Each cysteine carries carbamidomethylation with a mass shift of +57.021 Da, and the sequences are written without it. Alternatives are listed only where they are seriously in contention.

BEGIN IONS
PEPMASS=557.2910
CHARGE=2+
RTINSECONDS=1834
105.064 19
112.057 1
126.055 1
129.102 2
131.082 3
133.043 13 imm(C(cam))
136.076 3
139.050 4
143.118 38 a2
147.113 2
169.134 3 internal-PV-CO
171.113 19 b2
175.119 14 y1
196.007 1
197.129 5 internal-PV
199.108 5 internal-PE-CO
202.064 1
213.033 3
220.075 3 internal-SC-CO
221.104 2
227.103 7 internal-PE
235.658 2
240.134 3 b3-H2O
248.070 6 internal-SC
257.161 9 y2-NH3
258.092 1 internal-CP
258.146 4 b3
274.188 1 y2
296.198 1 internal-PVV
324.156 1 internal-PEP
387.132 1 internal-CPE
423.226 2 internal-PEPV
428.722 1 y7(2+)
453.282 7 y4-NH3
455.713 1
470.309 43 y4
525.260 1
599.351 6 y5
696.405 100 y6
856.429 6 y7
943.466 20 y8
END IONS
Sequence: GLSCPEPVVR, probability 0.99
Chemical formula: C47H80N14O15S
Monoisotopic mass: 1112.5648 Da
Neutral mass: 1112.567 Da
Residues the ladder does not order: G1-L2, P7-V8

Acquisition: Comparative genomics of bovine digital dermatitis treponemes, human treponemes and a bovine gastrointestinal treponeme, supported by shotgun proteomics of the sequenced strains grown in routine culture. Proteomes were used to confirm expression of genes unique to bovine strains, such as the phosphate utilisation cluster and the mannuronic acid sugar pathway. Sample details: organism: Treponema pedis; material: cell pellet. enzyme=trypsin. Source instrument: Q Exactive.